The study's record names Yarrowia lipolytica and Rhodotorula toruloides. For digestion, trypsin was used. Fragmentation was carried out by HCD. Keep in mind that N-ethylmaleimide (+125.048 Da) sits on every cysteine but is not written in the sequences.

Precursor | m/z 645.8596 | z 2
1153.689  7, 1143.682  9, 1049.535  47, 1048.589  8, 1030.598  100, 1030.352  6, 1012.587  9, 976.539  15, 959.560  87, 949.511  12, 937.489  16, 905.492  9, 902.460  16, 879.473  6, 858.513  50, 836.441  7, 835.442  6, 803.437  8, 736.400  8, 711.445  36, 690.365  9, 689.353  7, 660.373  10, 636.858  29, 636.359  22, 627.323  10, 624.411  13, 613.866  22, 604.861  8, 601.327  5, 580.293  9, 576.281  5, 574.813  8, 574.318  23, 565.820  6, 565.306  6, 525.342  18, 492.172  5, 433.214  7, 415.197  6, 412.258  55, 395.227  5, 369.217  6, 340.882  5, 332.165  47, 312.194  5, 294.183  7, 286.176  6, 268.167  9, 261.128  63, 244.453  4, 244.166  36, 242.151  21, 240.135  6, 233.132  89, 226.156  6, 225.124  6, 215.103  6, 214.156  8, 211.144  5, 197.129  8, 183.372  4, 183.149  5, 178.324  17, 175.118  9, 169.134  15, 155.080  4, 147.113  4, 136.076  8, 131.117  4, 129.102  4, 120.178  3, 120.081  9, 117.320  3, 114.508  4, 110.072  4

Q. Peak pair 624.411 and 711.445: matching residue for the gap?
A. gap=87.034; residue=serine (S); residue mass=87.032

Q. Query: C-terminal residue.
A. The residue is lysine (K).

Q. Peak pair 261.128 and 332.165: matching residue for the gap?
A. For a gap of 71.037, the match is alanine (A), with residue mass 71.037.

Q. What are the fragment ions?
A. 120.081 = imm. F | 129.102 = y1-H2O+ | 147.113 = y1+ | 183.149 = int. LP-CO | 197.129 = b2-CH4SO+ | 211.144 = int. LP | 226.156 = y2-H2O+ | 233.132 = a2+ | 244.166 = y2+ | 261.128 = b2+ | 268.167 = b3-CH4SO+ | 286.176 = int. LAT | 332.165 = b3+ | 369.217 = b4-CH4SO+ | 395.227 = y4-NH3+ | 412.258 = y4+ | 433.214 = b4+ | 525.342 = y5+ | 613.866 = p-CH4SO++ | 624.411 = y6+ | 636.858 = p-H2O++ | 711.445 = y7+ | 858.513 = y8+ | 879.473 = b8+ | 959.560 = y9+ | 1012.587 = y10-H2O+ | 1030.598 = y10+ | 1143.682 = y11+

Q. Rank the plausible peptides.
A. M(ox)LATFSVLPAPK (confident)

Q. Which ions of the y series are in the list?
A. y1, y2, y4, y5, y6, y7, y8, y9, y10 and y11.

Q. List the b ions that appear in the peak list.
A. b2, b3, b4 and b8.

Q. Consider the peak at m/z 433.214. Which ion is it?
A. Peak m/z 433.214 -> b4+: the first 4 residues (MLAT), charge 1+.

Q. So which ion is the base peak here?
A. The ion y10+ gives the peak at m/z 1030.598; it corresponds to the last 10 residues (ATFSVLPAPK), charge 1+.